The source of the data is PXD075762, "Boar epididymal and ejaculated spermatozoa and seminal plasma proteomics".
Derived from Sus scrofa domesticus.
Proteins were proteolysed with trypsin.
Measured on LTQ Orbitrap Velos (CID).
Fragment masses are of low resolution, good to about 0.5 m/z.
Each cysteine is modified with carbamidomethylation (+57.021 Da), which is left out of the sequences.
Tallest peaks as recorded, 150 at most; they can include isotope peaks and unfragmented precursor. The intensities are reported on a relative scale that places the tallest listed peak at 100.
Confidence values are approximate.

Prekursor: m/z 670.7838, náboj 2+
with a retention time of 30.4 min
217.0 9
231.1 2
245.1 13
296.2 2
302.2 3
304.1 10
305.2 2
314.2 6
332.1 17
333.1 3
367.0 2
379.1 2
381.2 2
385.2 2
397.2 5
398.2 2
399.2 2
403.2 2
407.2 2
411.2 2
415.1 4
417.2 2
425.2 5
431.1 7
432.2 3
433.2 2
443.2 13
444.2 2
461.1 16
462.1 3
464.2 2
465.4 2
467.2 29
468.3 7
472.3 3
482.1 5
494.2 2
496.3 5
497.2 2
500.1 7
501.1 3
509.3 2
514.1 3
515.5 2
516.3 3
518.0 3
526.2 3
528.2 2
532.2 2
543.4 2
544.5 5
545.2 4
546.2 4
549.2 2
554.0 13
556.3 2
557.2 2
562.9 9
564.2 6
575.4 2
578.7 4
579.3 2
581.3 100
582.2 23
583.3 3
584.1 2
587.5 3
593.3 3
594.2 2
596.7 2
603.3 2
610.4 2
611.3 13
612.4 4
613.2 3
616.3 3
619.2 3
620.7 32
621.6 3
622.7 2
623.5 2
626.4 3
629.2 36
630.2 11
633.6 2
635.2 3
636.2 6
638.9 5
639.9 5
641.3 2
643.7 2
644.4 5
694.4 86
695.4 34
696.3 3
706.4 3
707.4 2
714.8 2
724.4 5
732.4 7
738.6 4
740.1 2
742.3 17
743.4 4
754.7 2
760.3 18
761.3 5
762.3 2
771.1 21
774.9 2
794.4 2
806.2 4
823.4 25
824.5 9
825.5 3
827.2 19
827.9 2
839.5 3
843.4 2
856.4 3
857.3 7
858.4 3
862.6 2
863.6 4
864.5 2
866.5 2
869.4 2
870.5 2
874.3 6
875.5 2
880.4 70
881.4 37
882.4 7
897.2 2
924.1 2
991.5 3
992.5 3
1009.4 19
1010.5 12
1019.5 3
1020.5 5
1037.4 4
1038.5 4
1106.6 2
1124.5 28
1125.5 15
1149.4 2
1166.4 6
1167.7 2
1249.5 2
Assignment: TDDEGEINYER
Confidence in the match: 99%
Competing matches: nothing close
Modifications: none; Monoisotopic mass: 1339.5528 Da; Precursor mass error: +0.2 ppm; Cleavages seen: 10 of 10; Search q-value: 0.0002
Annotated peaks: y_4 (581.3), y_5 (694.4), y_7 (880.4), y_7 isotope (881.4), b_6-H2O (629.2), y_5 isotope (695.4), y_10++ (620.7), y_3 (467.2), y_9 (1124.5), y_6 (823.4), y_4 isotope (582.2), y_8 (1009.4), b_7 (760.3), b_7-H2O (742.3), b_3 (332.1), b_4 (461.1), y_9 isotope (1125.5), y_10-H2O++ (611.3), b_4-H2O (443.2), y_9-H2O++ (554.0), y_8 isotope (1010.5), b_6-H2O isotope (630.2), y_2 or a_3 (304.1), b_2 (217.0), y_9++ (562.9), y_6 isotope (824.5), b_8-NH3 (857.3), y_3 isotope (468.3), b_8 (874.3), y_4-NH3 (564.2), b_10 (1166.4), b_9-NH3 (1020.5), b_7 isotope (761.3), b_7-H2O isotope (743.4), b_9 (1037.4), b_4 isotope (462.1), y_8-H2O (991.5), b_8-NH3 isotope (858.4), a_6 (619.2), b_4-H2O isotope (444.2), b_8 isotope (875.5), y_9-H2O (1106.6), b_10-NH3 (1149.4)